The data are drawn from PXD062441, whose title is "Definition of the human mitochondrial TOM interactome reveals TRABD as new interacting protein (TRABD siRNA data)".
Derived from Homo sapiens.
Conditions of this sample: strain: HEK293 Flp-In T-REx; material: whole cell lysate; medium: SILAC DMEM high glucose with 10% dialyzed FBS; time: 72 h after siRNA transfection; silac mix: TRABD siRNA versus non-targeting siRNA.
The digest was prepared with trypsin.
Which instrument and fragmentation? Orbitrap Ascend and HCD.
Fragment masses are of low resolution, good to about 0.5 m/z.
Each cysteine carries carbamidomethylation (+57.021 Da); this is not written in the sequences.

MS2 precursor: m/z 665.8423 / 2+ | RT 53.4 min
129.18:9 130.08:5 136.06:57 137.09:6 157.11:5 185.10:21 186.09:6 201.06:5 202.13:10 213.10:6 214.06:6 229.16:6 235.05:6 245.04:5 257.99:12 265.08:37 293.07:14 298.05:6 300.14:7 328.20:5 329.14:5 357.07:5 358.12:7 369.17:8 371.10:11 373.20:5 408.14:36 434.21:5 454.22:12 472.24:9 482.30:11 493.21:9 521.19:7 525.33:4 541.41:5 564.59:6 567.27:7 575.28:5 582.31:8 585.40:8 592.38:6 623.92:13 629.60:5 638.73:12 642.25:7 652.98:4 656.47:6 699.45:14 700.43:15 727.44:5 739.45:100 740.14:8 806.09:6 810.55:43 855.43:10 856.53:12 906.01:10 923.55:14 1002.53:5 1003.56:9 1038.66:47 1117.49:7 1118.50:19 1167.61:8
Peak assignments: [(369.17, "y(3) +TLK(+8)"), (482.30, "y(4) +I"), (739.45, "y(6) +PC"), (810.55, "y(7) +A"), (923.55, "y(8) +L"), (1038.66, "y(9) +D"), (1167.61, "y(10) +E"), (293.07, "b(2) +YE"), (408.14, "b(3) +D"), (521.19, "b(4) +L"), (592.38, "b(5) +A"), (265.08, "a(2)"), (493.21, "a(4)")]
Top hit: YEDLAPCITLK(+8) (99%)
Modifications: a heavy SILAC label on K11
Molecular formula: C53[13C]6H95N11[15N]2O19S
Calculated mass: 1329.6730 Da
Precursor mass error: -2.2 ppm
Explained intensity: 43%
Bonds covered: 7 of 10
Taxon: Homo sapiens
Observed mass: 1329.670 Da